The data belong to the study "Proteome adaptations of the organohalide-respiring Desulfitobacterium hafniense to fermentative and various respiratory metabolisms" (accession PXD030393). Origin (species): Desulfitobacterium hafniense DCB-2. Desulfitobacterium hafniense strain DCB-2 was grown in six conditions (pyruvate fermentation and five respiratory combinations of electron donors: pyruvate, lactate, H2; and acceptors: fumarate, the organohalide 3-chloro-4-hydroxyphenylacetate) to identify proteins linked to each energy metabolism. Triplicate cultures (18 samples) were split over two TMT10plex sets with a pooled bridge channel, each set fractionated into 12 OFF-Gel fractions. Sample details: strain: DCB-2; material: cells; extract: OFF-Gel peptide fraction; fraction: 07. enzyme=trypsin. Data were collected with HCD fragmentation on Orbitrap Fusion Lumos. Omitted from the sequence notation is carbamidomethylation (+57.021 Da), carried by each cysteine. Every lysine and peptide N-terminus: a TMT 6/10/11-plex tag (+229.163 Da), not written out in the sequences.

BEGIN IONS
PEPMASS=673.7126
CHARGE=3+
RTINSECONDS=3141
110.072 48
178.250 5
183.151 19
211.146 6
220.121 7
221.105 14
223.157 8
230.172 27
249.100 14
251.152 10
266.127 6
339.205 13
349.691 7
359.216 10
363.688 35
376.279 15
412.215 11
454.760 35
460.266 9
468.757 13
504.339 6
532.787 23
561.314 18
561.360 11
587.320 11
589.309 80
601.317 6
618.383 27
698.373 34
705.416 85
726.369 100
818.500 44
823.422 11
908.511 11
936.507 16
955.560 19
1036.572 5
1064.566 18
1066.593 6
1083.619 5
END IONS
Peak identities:
| m/z | ion |
|---|---|
| 376.28 | y1 +K |
| 504.34 | y2 +Q |
| 561.36 | y3 +G |
| 618.38 | y4 +G |
| 705.42 | y5 +S |
| 818.50 | y6 +L |
| 955.56 | y7 +H |
| 1083.62 | y8 +Q |
| 359.22 | b1 +E |
| 460.27 | b2 +T |
| 589.31 | b3 +E |
| 726.37 | b4 +H |
| 363.69 | b4++ |
| 823.42 | b5 +P |
| 412.22 | b5++ |
| 936.51 | b6 +I |
| 468.76 | b6++ |
| 1064.57 | b7 +Q |
| 532.79 | b7++ |
| 601.32 | b8++ +H |
| 1066.59 | y8-NH3 |
| 561.31 | a3 |
| 698.37 | a4 |
| 908.51 | a6 |
| 1036.57 | a7 |
| 183.15 | int. PI-CO |
| 211.15 | int. PI |
| 223.16 | int. HL-CO |
| 251.15 | int. HL |
| 266.13 | int. QH |
| 339.21 | int. PIQ |
| 110.07 | Imm-H |
| 230.17 | intact tag |
Peptide: ETEHPIQHLSGGQK [secure]
Mods: only the fixed ones; Elemental formula: C82[13C]8H145N23[15N]2O27; Theoretical neutral mass: 2018.0951 Da; Error: +10.3 ppm; Explained intensity: 89%; Backbone bonds with an ion: 13 of 13; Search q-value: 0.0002; From protein: ABC transporter related (Dhaf_2470, B8FU84); Organism: Desulfitobacterium hafniense